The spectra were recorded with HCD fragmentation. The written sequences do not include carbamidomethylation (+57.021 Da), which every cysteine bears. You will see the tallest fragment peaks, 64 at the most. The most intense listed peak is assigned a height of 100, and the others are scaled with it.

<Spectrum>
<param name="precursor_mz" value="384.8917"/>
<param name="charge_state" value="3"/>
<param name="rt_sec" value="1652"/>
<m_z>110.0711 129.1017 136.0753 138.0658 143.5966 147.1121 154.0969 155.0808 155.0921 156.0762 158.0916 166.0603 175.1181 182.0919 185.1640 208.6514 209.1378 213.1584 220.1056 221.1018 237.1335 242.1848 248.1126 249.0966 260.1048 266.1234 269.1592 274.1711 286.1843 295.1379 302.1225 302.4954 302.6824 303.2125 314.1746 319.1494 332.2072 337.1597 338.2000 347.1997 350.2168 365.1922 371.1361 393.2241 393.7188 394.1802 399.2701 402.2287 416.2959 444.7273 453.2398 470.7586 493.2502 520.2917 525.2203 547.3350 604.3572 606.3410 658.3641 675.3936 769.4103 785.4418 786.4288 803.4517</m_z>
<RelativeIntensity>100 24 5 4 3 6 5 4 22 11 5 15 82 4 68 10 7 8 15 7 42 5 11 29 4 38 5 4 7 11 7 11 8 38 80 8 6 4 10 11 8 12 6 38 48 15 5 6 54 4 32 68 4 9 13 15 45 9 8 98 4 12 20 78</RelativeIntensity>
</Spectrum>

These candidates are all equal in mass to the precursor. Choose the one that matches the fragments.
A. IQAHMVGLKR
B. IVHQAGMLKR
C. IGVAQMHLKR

B. Series b and y, matched ions: 5 for A, 16 for B and 5 for C.

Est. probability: 0.99
Ions assigned: Imm-H at 110.0711; y2-17(2+) at 143.5966; y1-17 at 158.0916; y1 at 175.1181; a2 at 185.1640; y3(2+) at 208.6514; VH-28 internal at 209.1378; b2 at 213.1584; VH internal at 237.1335; LK internal at 242.1848; AGM internal at 260.1048; HQ internal at 266.1234; y4(2+) at 274.1711; y2-17 at 286.1843; y5(2+) at 302.6824; y2 at 303.2125; y8(3+) at 314.1746; b3-18 at 332.2072; HQA internal at 337.1597; y6(2+) at 338.2000; y9(3+) at 347.1997; b3 at 350.2168; VHQ internal at 365.1922; y7-17(2+) at 393.7188; HQAG internal at 394.1802; y3-17 at 399.2701; y7(2+) at 402.2287; y3 at 416.2959; y8(2+) at 470.7586; y9(2+) at 520.2917; y4 at 547.3350; y5 at 604.3572; y6-17 at 658.3641; y6 at 675.3936; y7-17 at 786.4288; y7 at 803.4517